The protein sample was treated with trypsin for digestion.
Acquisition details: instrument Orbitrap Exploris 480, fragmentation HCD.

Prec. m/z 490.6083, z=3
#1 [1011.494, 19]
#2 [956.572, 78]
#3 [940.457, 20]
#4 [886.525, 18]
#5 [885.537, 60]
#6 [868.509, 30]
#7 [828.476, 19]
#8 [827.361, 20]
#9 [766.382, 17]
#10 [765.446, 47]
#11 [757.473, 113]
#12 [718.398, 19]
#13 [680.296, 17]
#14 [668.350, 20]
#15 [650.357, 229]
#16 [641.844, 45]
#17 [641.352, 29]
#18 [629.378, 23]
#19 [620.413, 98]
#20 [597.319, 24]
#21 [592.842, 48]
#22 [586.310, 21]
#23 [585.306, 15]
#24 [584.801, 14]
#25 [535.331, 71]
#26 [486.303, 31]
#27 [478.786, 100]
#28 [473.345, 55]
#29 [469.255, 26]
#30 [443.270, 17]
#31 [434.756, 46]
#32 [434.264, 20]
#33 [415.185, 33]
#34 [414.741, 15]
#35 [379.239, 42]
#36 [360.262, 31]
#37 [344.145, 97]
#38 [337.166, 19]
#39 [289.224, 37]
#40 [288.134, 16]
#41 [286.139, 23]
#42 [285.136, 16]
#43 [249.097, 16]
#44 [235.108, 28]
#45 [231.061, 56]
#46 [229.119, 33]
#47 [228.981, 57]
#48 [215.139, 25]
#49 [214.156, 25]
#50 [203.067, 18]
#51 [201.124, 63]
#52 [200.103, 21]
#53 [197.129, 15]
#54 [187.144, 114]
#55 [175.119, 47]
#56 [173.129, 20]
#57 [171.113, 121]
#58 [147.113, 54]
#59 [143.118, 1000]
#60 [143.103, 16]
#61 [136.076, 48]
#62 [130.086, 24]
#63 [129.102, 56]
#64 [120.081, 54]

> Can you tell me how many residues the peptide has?
The peptide is 13 residues long.

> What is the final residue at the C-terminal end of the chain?
Lysine, written K.

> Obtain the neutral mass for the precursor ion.
1468.803 Da; that is (m/z − 1.00728) times 3.

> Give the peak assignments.
147.11 is y(1); 289.22 is y(2); 360.26 is y(3); 473.35 is y(4); 620.41 is y(5); 757.47 is y(6); 379.24 is y(6)^2+; 885.54 is y(7); 443.27 is y(7)^2+; 956.57 is y(8); 478.79 is y(8)^2+; 535.33 is y(9)^2+; 592.84 is y(10)^2+; 650.36 is y(11)^2+; 171.11 is b(2); 286.14 is b(3); 129.10 is y(1)-18; 130.09 is y(1)-17; 868.51 is y(7)-17; 434.76 is y(7)-17^2+; 641.35 is y(11)-18^2+; 641.84 is y(11)-17^2+; 143.12 is a(2); 200.10 is int AQ; 201.12 is int ID-28; 203.07 is int DD-28; 214.16 is int AK[Methyl]; 229.12 is int ID; 231.06 is int DD; 285.14 is int HF; 344.15 is int IDD; 415.19 is int DDIA; 469.26 is int HFLA; 120.08 is immonium F

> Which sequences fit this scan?
GIDDIAQHFLAK[Methyl]K
Probability correct: 0.90
Close rivals: n/a

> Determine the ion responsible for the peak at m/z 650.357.
Peak at m/z 650.357, assigned y(11)^2+: the last 11 residues (DDIAQHFLAKK), charge 2+.